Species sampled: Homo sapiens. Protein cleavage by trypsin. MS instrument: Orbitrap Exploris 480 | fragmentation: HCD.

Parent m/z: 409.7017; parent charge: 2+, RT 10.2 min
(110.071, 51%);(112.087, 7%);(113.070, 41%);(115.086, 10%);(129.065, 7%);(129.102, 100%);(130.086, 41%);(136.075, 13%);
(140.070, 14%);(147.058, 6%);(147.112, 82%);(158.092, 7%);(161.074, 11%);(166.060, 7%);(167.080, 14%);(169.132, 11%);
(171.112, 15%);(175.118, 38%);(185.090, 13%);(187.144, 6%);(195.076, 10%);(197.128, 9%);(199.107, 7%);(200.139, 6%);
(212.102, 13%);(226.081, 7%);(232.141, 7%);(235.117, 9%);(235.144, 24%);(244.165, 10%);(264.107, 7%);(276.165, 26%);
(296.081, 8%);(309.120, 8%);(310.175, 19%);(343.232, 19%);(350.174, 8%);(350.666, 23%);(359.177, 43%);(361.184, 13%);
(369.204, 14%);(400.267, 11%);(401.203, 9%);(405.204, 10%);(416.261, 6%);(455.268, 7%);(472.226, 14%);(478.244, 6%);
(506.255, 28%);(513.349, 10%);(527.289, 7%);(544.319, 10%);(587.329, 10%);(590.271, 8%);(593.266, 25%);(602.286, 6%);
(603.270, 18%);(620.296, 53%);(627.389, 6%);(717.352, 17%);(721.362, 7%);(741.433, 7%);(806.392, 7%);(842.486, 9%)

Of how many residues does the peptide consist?
Peptide length = 7 residues.

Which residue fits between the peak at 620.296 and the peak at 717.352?
Between the peaks lies a gap of 97.056, matching proline (P), for which the residue mass is 97.053.

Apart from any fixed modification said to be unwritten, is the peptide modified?
None to report.

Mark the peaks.
175.118	y(1) +R
276.165	y(2) +T
405.204	y(3) +E
506.255	y(4) +T
620.296	y(5) +N
717.352	y(6) +P
359.177	y(6)^2
199.107	b(2) +TP
158.092	y(1)-NH3
602.286	y(5)-H2O
603.270	y(5)-NH3
350.174	y(6)-H2O^2
350.666	y(6)-NH3^2
171.112	a(2)
112.087	R-NH3 immonium

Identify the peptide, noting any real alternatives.
TPNTETR
Estimated confidence: almost certain

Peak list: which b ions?
b2.

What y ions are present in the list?
y1, y2, y3, y4, y5 and y6.